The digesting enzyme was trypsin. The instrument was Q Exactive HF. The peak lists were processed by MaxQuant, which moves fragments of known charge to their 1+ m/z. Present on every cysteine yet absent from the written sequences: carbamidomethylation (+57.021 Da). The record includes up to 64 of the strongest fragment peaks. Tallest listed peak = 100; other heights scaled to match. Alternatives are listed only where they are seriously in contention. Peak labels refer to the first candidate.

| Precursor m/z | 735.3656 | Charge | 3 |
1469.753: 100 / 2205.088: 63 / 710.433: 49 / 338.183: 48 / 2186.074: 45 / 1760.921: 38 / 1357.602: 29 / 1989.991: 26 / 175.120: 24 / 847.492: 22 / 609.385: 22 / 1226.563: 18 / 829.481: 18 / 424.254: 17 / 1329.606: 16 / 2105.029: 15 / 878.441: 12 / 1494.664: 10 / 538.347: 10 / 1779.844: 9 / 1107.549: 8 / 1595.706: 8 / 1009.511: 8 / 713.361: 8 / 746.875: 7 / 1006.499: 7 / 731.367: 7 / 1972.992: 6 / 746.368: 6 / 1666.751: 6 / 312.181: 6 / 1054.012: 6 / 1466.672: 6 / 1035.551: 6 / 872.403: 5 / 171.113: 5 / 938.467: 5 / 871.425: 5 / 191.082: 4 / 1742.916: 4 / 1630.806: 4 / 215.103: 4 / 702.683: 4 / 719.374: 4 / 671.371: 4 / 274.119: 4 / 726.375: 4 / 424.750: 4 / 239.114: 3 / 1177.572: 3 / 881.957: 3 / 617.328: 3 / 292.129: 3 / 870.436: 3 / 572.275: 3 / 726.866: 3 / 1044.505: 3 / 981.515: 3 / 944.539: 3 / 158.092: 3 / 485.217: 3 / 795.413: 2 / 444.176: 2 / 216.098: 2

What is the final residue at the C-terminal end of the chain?
R (arginine).

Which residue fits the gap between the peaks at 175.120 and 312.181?
The spacing comes out at 137.061. That corresponds to histidine (H), residue mass 137.059.

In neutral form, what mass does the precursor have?
2203.075 Da, i.e. (m/z − 1.00728) × 3.

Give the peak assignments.
- y1-NH3, 158.092
- y1, 175.120
- b2, 215.103
- int. HT, 239.114
- y2, 312.181
- y7 2+, 424.254
- b4, 444.176
- y4, 538.347
- y5, 609.385
- y6, 710.433
- b6, 713.361
- y14 2+, 746.368
- y14 2+ iso1, 746.875
- y7-H2O, 829.481
- y7, 847.492
- b9, 938.467
- a10, 981.515
- b10, 1009.511
- y9, 1035.551
- y19-NH3 2+, 1044.505
- y10-H2O, 1177.572
- b12, 1226.563
- a13, 1329.606
- b13, 1357.602
- a14, 1466.672
- b14, 1494.664
- b15, 1595.706
- y15-NH3, 1630.806
- b16, 1666.751
- y16-H2O, 1742.916
- y16, 1760.921
- b17, 1779.844
- y18, 1989.991
- y19, 2105.029

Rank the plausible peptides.
1. VDNDLRPGAACGMHTALIHR (99%)

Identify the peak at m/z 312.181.
What appears at m/z 312.181 is y2, namely the last 2 residues (HR), charge 1+.

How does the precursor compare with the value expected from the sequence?
The calculated m/z comes out at 735.3652, for an error of +0.5 ppm.

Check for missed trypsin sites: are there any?
No site was missed.